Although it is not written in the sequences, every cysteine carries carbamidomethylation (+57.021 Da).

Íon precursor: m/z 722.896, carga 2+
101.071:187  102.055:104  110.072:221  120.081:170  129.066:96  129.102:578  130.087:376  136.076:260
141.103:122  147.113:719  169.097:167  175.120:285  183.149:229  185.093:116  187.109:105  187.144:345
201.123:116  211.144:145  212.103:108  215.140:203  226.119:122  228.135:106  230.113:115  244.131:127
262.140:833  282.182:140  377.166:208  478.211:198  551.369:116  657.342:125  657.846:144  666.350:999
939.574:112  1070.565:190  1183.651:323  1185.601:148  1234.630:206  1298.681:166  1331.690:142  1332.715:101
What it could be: {"IPALRPYGVTDDK": 0.99}
PTMs: none
Molecular formula: C65H105N17O20
Share of listed intensity explained: 69%
From protein: NADH dehydrogenase [ubiquinone] 1 alpha subcomplex subunit 4 (CELE_Y11D7A.10, Q9U2R7)
Position in protein: 52-64
Neutral mass: 1443.777 Da
Explained peaks:
* 147.113 = y1
* 262.140 = y2
* 377.166 = y3
* 478.211 = y4
* 1234.630 = y11
* 1331.690 = y12
* 666.350 = y12++
* 211.144 = b2
* 282.182 = b3
* 551.369 = b5
* 1183.651 = b11
* 1298.681 = b12
* 129.102 = y1-H2O
* 130.087 = y1-NH3
* 244.131 = y2-H2O
* 657.342 = y12-H2O++
* 657.846 = y12-NH3++
* 183.149 = a2
* 141.103 = PA-CO internal
* 169.097 = PA internal
* 201.123 = VT internal
* 136.076 = imm Y

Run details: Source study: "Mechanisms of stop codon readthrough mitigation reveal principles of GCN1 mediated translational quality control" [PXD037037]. Organisms in this study: Caenorhabditis elegans and Homo sapiens. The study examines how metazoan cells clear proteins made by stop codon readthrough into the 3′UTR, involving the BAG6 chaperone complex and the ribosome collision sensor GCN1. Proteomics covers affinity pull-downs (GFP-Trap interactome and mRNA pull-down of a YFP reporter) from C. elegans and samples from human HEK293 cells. The protease used was trypsin. Acquired on Q Exactive HF with HCD.